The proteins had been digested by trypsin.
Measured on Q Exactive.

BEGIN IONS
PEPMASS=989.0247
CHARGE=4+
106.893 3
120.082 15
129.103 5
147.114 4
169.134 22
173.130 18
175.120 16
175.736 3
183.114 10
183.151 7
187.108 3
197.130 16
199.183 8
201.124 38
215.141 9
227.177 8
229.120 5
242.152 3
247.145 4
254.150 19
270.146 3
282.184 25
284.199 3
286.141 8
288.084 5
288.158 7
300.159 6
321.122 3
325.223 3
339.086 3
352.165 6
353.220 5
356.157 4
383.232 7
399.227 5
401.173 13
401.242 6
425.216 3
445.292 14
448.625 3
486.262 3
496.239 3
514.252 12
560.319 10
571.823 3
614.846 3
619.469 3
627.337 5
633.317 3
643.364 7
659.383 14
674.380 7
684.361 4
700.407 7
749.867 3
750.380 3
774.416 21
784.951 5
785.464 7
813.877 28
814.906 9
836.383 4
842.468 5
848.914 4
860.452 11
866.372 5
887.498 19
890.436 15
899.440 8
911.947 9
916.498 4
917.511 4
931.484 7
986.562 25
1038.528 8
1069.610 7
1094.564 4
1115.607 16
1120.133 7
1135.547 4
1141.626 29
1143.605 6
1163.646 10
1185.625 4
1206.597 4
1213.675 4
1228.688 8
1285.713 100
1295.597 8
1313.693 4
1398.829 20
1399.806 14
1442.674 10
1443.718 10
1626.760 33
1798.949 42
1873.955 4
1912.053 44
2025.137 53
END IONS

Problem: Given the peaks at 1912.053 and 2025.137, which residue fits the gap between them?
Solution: For a gap of 113.084, the match is leucine or isoleucine (L/I), with residue mass 113.084.

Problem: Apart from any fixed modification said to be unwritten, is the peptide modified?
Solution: No modifications to list.

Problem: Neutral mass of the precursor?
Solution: 3952.070 Da [(m/z − 1.00728) × 4].

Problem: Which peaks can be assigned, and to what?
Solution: 175.120 = y1, 445.292 = y4, 560.319 = y5, 659.383 = y6, 774.416 = y7, 887.498 = y8, 986.562 = y9, 1115.607 = y10, 1228.688 = y11, 614.846 = y11 2+, 1285.713 = y12, 643.364 = y12 2+, 784.951 = y15 2+, 842.468 = y16 2+, 1798.949 = y17, 1912.053 = y18, 2025.137 = y19, 1069.610 = y20 2+, 1120.133 = y21 2+, 1163.646 = y22 2+, 201.124 = b2, 401.242 = b4, 750.380 = b7, 1313.693 = b12, 183.114 = b2-H2O, 282.184 = b3-H2O, 383.232 = b4-H2O, 848.914 = b16-H2O 2+, 899.440 = b17-H2O 2+, 173.130 = a2, 187.108 = internal SV, 197.130 = internal TI-H2O, 199.183 = internal IL-CO, 215.141 = internal TI, 227.177 = internal IL, 229.120 = internal VE, 270.146 = internal SVT-H2O, 284.199 = internal GLI, 286.141 = internal DGL, 288.084 = internal DDG, 288.158 = internal SVT, 300.159 = internal EGL, 352.165 = internal VHD, 399.227 = internal EGLV

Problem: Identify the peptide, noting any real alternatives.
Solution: ISVTYEGLVHDVEQGSTILLDDGLIGLEVLDVDAAKR
How sure: 0.99